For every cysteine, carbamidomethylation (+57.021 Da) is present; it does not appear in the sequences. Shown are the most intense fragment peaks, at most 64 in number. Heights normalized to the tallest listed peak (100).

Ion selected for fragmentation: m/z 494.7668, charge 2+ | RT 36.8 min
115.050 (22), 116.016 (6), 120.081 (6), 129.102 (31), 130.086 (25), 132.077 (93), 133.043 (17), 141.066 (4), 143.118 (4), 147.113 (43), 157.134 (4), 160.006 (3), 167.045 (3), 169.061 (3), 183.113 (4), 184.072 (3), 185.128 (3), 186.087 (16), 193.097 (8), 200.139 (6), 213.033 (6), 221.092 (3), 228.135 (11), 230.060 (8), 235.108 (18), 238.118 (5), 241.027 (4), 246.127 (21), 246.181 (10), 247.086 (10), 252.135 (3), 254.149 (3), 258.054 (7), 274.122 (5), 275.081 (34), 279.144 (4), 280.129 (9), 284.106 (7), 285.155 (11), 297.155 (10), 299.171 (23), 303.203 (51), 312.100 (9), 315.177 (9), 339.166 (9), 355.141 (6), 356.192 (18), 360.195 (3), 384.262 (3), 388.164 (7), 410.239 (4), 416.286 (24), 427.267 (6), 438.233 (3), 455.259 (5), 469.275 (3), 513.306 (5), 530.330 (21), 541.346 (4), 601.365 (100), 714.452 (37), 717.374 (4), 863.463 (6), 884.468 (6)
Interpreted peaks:
m/z 147.11: y1 +K
m/z 246.18: y2 +V
m/z 303.20: y3 +G
m/z 416.29: y4 +I
m/z 530.33: y5 +N
m/z 601.37: y6 +A
m/z 714.45: y7 +L
m/z 275.08: b2 +NC
m/z 388.16: b3 +L
m/z 129.10: y1-H2O
m/z 130.09: y1-NH3
m/z 513.31: y5-NH3
m/z 258.05: b2-NH3
m/z 247.09: a2
m/z 157.13: internal LA-CO
m/z 185.13: internal LA
m/z 186.09: internal AN
m/z 200.14: internal NI-CO
m/z 228.14: internal NI
m/z 246.13: internal CL-CO
m/z 274.12: internal CL
m/z 285.16: internal NIG
m/z 299.17: internal LAN
m/z 356.19: internal ANIG
m/z 133.04: imm(C(cam))
What it could be:
1. NCLANIGVK (0.99)
PTMs: only the fixed ones
Calculated mass: 987.5172 Da
Share of listed intensity explained: 63%
Measured neutral mass: 987.519 Da

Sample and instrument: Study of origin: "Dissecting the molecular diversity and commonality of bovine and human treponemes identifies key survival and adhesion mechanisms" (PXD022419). The sample: material: cell pellet. Cleavage enzyme: trypsin. The mass spectrometer used for acquisition was Q Exactive.